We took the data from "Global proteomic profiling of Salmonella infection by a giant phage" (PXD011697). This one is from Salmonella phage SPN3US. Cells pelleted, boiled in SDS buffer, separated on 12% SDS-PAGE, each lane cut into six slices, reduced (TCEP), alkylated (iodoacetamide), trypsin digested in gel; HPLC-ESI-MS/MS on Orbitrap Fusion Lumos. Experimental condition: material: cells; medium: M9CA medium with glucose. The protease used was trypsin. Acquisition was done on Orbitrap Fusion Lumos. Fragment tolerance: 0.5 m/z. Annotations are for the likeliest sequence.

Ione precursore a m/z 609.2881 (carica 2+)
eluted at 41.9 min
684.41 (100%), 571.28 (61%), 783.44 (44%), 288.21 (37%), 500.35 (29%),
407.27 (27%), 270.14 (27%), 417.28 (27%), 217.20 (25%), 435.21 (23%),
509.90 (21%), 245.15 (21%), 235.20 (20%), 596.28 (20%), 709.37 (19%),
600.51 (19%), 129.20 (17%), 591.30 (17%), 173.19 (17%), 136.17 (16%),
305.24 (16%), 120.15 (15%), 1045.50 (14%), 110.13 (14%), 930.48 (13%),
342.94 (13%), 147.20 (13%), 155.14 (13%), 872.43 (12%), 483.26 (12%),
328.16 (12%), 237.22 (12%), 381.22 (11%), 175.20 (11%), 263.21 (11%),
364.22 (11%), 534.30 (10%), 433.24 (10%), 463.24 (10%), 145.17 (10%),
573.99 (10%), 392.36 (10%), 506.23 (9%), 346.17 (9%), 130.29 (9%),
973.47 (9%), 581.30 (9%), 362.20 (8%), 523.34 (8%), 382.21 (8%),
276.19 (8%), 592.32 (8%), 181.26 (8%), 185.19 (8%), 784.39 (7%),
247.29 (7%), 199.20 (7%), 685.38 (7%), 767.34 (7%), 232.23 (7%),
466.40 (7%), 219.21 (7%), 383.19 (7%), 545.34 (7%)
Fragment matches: 147.20 is y1 +K | 305.24 is y3 +TG | 433.24 is y4 +Q | 596.28 is y5 +Y | 709.37 is y6 +L | 872.43 is y7 +Y | 973.47 is y8 +T | 245.15 is b2 +DE | 346.17 is b3 +T | 129.20 is y1-H2O | 288.21 is y3-NH3 | 328.16 is b3-H2O | 767.34 is b6-H2O | 217.20 is a2 | 600.51 is precursor-H2O++ | 136.17 is imm. Y
Possible sequences:
* DETYLYQTGK: 99%
Chemical formula: C54H80N12O20; Theoretical neutral mass: 1216.5612 Da; Intensity explained: 26%; Bond coverage: 7 of 9; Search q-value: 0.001; Precursor neutral mass: 1216.562 Da; Order not shown by the fragments: D1-E2, T8-G9